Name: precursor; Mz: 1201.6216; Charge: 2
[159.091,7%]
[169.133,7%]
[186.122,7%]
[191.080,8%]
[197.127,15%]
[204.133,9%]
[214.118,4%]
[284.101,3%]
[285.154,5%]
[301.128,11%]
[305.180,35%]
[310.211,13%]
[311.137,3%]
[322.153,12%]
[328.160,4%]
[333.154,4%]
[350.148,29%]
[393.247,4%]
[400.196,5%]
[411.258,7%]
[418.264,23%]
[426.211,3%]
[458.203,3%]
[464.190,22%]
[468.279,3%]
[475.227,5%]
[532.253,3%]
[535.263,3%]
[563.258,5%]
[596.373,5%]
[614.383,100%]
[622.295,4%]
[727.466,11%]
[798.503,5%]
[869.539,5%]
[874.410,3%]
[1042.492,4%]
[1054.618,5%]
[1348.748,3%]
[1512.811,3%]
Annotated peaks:
159.091 imm. W
169.133 internal PV-CO
186.122 y_2-H2O
197.127 internal PV
204.133 y_2
214.118 internal NV
285.154 internal NVA
301.128 internal WN
305.180 y_3
310.211 internal IPV
311.137 internal YF
322.153 a_2
328.160 internal GQAA
333.154 internal FGQ
350.148 b_2
400.196 internal WNV
411.258 internal PVIT
418.264 y_4
458.203 internal YFF
464.190 b_3
468.279 internal PVITG
535.263 a_4
563.258 b_4
596.373 y_6-H2O
614.383 y_6
727.466 y_7
798.503 y_8
869.539 y_9
874.410 b_8-NH3
1054.618 y_11
1348.748 y_13
Peptide matches:
* YWNVAGSLYFFGQAAIPVITGK (99%)
Mods: none
Theoretical neutral mass: 2401.2471 Da
Precursor error: -7.7 ppm
Share of listed intensity explained: 91%
Backbone bonds with an ion: 12 of 21
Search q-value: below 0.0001
Protein: Uncharacterized protein (Fjoh_3442, A5FEB7)
Organism: Flavobacterium johnsoniae

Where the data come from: Sample origin: Flavobacterium johnsoniae UW101. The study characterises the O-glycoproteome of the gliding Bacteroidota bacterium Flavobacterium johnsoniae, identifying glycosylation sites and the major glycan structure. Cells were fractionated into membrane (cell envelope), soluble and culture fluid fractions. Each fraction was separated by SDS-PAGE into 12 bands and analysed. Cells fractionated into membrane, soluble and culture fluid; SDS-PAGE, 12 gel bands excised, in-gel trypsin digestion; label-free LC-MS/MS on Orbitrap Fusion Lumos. The sample: strain: UW101; material: soluble fraction; extract: SDS-PAGE gel bands, trypsin digest. Proteolysis: trypsin. MS instrument: Orbitrap Fusion Lumos.